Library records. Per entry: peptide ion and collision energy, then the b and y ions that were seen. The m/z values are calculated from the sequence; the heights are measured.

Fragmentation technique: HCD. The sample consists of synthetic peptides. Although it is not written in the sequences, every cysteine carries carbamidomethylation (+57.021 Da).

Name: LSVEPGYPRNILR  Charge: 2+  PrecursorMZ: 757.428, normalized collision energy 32
175.119 | 2920 (y1)
201.123 | 879 (b2)
288.203 | 182 (y2)
300.192 | 345 (b3)
384.746 | 263 (y6 2+)
401.287 | 94 (y3)
429.234 | 450 (b4)
466.277 | 172 (y7 2+)
515.330 | 287 (y4)
543.314 | 9999 (y9 2+)
583.309 | 60 (b6)
607.836 | 407 (y10 2+)
657.370 | 507 (y11 2+)
670.372 | 53 (b12 2+)
700.886 | 574 (y12 2+)
746.372 | 167 (b7)
768.484 | 321 (y6)
988.569 | 77 (y8)
999.526 | 114 (b9)
1085.621 | 817 (y9)
1113.569 | 141 (b10)
1214.664 | 102 (y10)
1226.653 | 197 (b11)
1339.737 | 966 (b12)

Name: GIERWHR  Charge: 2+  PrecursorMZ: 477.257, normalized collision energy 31
171.113 | 1266 (b2)
175.119 | 9999 (y1)
312.178 | 1127 (y2)
327.683 | 3281 (y4 2+)
390.201 | 592 (b6 2+)
392.204 | 358 (y5 2+)
448.746 | 1573 (y6 2+)
456.257 | 1877 (b4)
498.257 | 1748 (y3)
642.336 | 517 (b5)
779.395 | 6484 (b6)
783.401 | 450 (y5)
896.485 | 367 (y6)

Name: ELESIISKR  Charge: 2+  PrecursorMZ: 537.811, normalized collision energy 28
175.119 | 1531 (y1)
243.134 | 3674 (b2)
303.214 | 612 (y2)
308.711 | 245 (y5 2+)
352.227 | 1687 (y6 2+)
372.177 | 969 (b3)
390.246 | 5136 (y3)
416.748 | 3596 (y7 2+)
459.209 | 679 (b4)
473.290 | 2871 (y8 2+)
503.330 | 9350 (y4)
572.293 | 377 (b5)
616.414 | 3418 (y5)
703.446 | 9555 (y6)
832.489 | 9999 (y7)
900.504 | 95 (b8)
945.573 | 262 (y8)

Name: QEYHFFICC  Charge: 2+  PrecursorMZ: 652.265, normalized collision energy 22
179.048 | 4519 (y1)
258.108 | 325 (b2)
339.079 | 9999 (y2)
426.687 | 143 (b6 2+)
452.163 | 1379 (y3)
483.229 | 303 (b7 2+)
558.231 | 327 (b4)
563.245 | 870 (b8 2+)
599.232 | 327 (y4)
705.299 | 628 (b5)
746.300 | 273 (y5)
852.367 | 1916 (b6)
883.359 | 94 (y6)
965.452 | 5219 (b7)
1046.422 | 529 (y7)
1125.482 | 2296 (b8)
1175.465 | 100 (y8)

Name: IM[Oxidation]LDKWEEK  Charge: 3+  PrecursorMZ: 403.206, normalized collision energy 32
147.113 | 9999 (y1)
261.127 | 4333 (b2)
276.155 | 5219 (y2)
296.142 | 758 (y4 2+)
360.190 | 1213 (y5 2+)
374.211 | 405 (b3)
402.210 | 321 (b6 2+)
405.198 | 2531 (y3)
417.703 | 1833 (y6 2+)
474.245 | 2539 (y7 2+)
489.238 | 437 (b4)
531.252 | 242 (b8 2+)
547.763 | 2773 (y8 2+)
591.277 | 5873 (y4)
617.333 | 73 (b5)
719.372 | 2944 (y5)
834.399 | 5151 (y6)
947.483 | 745 (y7)

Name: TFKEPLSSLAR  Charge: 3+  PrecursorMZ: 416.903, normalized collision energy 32
175.119 | 1766 (y1)
223.640 | 67 (y4 2+)
246.156 | 1708 (y2)
249.123 | 586 (b2)
253.634 | 100 (b4 2+)
267.156 | 62 (y5 2+)
302.160 | 869 (b5 2+)
359.240 | 1926 (y3)
372.224 | 363 (y7 2+)
377.218 | 455 (b3)
446.272 | 3940 (y4)
500.793 | 65 (y9 2+)
506.261 | 2156 (b4)
533.304 | 9999 (y5)
574.327 | 352 (y10 2+)
603.314 | 1660 (b5)
646.388 | 602 (y6)
716.398 | 222 (b6)
743.441 | 2234 (y7)
872.484 | 665 (y8)

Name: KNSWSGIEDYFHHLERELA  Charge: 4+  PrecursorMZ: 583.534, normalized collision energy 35
203.139 | 222 (y2)
243.145 | 459 (b2)
258.632 | 233 (b4 2+)
302.148 | 189 (b5 2+)
330.177 | 540 (b3)
330.659 | 92 (b6 2+)
335.514 | 48 (y8 3+)
365.708 | 44 (y6 2+)
387.201 | 721 (b7 2+)
434.238 | 1535 (y7 2+)
438.891 | 360 (y10 3+)
477.233 | 345 (y11 3+)
488.283 | 1117 (y4)
502.767 | 3889 (y8 2+)
516.257 | 542 (b4)
520.248 | 239 (y12 3+)
557.942 | 214 (y13 3+)
576.301 | 2462 (y9 2+)
603.289 | 591 (b5)
615.285 | 602 (b15 3+)
617.325 | 1379 (y5)
657.833 | 3520 (y10 2+)
660.310 | 8334 (b6)
715.347 | 6166 (y11 2+)
730.409 | 2583 (y6)
773.394 | 1786 (b7)
779.868 | 9999 (y12 2+)
801.360 | 180 (b13 2+)
836.410 | 871 (y13 2+)
864.921 | 1279 (y14 2+)
867.468 | 3740 (y7)
902.437 | 85 (b8)
908.437 | 473 (y15 2+)
1004.527 | 1005 (y8)
1017.464 | 126 (b9)
1151.596 | 192 (y9)

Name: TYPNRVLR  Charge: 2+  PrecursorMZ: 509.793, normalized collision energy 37
175.119 | 8661 (y1)
265.118 | 1797 (b2)
272.190 | 290 (y4 2+)
288.203 | 804 (y2)
329.211 | 171 (y5 2+)
377.738 | 9999 (y6 2+)
387.271 | 1355 (y3)
459.269 | 3056 (y7 2+)
543.373 | 147 (y4)
632.315 | 1363 (b5)
657.415 | 322 (y5)
731.383 | 1051 (b6)
754.468 | 3781 (y6)
844.468 | 1540 (b7)
917.532 | 56 (y7)